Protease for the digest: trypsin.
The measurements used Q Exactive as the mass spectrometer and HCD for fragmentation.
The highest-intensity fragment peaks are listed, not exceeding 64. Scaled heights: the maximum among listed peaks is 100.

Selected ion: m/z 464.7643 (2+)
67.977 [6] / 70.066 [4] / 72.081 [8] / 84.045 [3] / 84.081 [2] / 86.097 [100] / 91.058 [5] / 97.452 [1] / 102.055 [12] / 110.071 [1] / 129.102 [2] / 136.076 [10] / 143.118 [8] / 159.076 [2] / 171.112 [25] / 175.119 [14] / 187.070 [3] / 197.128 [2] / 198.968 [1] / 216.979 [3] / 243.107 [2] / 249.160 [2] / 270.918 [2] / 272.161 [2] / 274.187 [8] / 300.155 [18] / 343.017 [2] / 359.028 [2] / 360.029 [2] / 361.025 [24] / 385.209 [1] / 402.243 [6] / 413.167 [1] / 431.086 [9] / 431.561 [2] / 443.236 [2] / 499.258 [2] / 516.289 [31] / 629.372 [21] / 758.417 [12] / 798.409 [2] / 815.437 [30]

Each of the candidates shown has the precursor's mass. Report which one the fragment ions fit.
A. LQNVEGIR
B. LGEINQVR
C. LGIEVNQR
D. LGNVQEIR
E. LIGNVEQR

LGEINQVR, choice B. b and y ions matched in the spectrum: 2 for A, 9 for B, 5 for C, 4 for D and 2 for E.

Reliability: 99%
Fragment annotation:
imm(V) 72.081
imm(E-H2O) 84.045
imm(L/I) 86.097
imm(E) 102.055
a2 143.118
int. GE-CO 159.076
b2 171.112
y1 175.119
int. GE 187.070
int. NQ 243.107
a3 272.161
y2 274.187
b3 300.155
y3 402.243
y4-NH3 499.258
y4 516.289
y5 629.372
y6 758.417
y7-NH3 798.409
y7 815.437